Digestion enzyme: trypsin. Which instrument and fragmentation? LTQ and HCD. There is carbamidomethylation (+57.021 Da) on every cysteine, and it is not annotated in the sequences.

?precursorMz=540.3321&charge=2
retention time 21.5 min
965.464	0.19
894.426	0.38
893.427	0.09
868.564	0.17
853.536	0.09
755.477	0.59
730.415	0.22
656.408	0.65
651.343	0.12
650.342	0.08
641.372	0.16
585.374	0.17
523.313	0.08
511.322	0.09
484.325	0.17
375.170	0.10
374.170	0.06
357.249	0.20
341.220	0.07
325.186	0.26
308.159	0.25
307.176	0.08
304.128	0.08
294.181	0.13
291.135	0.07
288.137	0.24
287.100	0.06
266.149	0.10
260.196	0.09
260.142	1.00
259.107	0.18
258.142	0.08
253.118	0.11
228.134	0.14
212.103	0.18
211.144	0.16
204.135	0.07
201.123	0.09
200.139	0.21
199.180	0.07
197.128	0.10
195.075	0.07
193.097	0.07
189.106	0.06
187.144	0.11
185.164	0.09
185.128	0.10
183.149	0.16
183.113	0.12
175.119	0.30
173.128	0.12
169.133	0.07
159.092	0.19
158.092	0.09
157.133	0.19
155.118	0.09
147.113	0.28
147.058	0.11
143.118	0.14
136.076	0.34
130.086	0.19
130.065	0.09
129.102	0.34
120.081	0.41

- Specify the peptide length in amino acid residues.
  10 amino acid residues.

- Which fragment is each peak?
  158.092 [y1-NH3]; 175.119 [y1]; 195.075 [b2-NH3]; 212.103 [b2]; 307.176 [b3-H2O]; 308.159 [b3-NH3]; 325.186 [b3]; 484.325 [y4]; 585.374 [y5]; 656.408 [y6]; 755.477 [y7]; 868.564 [y8]

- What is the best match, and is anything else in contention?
  NPLVATPVLR
Posterior probability: 99%

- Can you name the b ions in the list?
  b2 and b3.